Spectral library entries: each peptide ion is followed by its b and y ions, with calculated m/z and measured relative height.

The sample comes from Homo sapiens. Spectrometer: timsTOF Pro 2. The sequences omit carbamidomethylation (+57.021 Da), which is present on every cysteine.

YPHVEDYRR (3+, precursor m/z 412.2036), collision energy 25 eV
247.645 58 y3 2+
305.159 81 y4 2+
369.680 26 y5 2+
419.214 93 y6 2+
487.744 27 y7 2+
494.283 100 y3
536.270 64 y8 2+
738.353 12 y5
741.320 36 b6
837.421 52 y6

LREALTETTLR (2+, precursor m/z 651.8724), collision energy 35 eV
399.235 69 b3
470.272 36 b4
490.298 18 y4
583.356 39 b5
619.341 100 y5
720.389 79 y6
813.446 67 b7
904.510 25 y8
914.494 23 b8
1015.542 41 b9
1033.552 16 y9
1128.626 84 b10

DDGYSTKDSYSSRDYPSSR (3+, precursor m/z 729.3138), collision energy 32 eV
288.083 13 b3
652.797 31 y11 2+
724.326 100 y6
774.358 72 y13 2+
789.321 37 b14 2+
824.882 13 y14 2+
978.440 89 y17 2+
1219.475 61 b11

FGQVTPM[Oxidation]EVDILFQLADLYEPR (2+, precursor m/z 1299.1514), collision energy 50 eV
272.172 100 y2
333.156 40 b3
401.214 63 y3
533.272 72 b5
564.278 73 y4
677.362 52 y5
792.389 33 y6
863.426 61 y7
976.510 48 y8
1233.582 52 b11
1251.637 33 y10
1346.666 33 b12
1364.721 58 y11
1477.805 15 y12
1493.734 31 b13
1691.900 31 y14

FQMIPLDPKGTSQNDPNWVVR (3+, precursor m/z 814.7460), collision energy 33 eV
276.134 41 b2
373.256 21 y3
385.719 12 y6 2+
407.175 77 b3
520.259 49 b4
617.312 6 b5
750.881 2 y13 2+
770.431 12 y6
799.408 21 y14 2+
836.904 7 b15 2+
845.423 7 b7
856.921 3 y15 2+
913.463 6 y16 2+
961.990 100 y17 2+
999.501 2 y8
1018.532 26 y18 2+
1084.052 37 y19 2+
1085.025 36 b19 2+
1148.081 3 y20 2+
1214.591 2 y10
1315.639 11 y11
1315.672 5 b12
1372.660 2 y12
1597.808 2 y14

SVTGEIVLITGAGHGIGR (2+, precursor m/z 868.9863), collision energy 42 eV
402.246 9 y4
474.219 50 b5
587.304 37 b6
596.326 21 y6
667.363 24 y7
686.372 10 b7
724.385 36 y8
799.456 35 b8
825.433 41 y9
938.517 78 y10
1051.601 100 y11
1141.646 9 b12
1150.669 21 y12
1263.753 15 y13
1505.832 10 b16

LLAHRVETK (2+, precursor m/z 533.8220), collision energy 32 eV
227.175 50 b2
248.160 16 y2
377.203 26 y3
435.271 19 b4
476.271 24 y4
591.373 31 b5
632.373 17 y5
690.441 5 b6
769.432 61 y6
819.484 45 b7
840.469 100 y7
920.531 11 b8
953.553 38 y8

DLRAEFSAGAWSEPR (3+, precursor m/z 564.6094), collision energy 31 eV
272.172 74 y2
474.233 20 b9 2+
488.246 60 y4
585.299 80 b5
674.326 42 y5
745.363 100 y6
802.384 78 y7
819.400 48 b7
873.421 20 y8
947.458 20 b9
1018.495 24 b10